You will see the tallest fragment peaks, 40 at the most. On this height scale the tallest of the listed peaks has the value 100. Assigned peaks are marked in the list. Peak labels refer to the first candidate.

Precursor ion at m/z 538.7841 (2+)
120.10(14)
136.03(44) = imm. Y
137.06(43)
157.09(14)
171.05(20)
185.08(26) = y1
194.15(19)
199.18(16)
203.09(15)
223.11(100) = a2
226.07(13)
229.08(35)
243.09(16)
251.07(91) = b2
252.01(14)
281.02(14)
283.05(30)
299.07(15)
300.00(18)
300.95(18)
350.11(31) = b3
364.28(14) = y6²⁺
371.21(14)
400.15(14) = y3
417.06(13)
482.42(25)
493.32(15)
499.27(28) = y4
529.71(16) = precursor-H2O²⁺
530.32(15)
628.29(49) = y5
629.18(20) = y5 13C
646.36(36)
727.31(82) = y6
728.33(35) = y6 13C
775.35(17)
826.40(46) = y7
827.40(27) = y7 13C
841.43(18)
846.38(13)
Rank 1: SYVVEVQSR(+10) (high)
Modified residues: a heavy SILAC label on R9
Elemental formula: C40[13C]6H75N9[15N]4O16
Calculated monoisotopic mass: 1075.5537 Da
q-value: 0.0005
Species: Saccharomyces cerevisiae

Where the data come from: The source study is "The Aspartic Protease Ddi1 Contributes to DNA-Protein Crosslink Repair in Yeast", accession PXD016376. The sample derives from Saccharomyces cerevisiae. The study asks whether the conserved aspartic protease Ddi1 helps repair DNA-protein crosslinks in budding yeast. Chromatin from yeast lacking WSS1 and DDI1, complemented with either wild-type DDI1 or the protease-dead ddi1-D220A and treated with hydroxyurea, was compared by SILAC proteomics. Sample details: material: chromatin fraction. The protein sample was treated with trypsin for digestion. Acquisition details: instrument Orbitrap Fusion, fragmentation HCD. Fragment masses are of low resolution, good to about 0.5 m/z.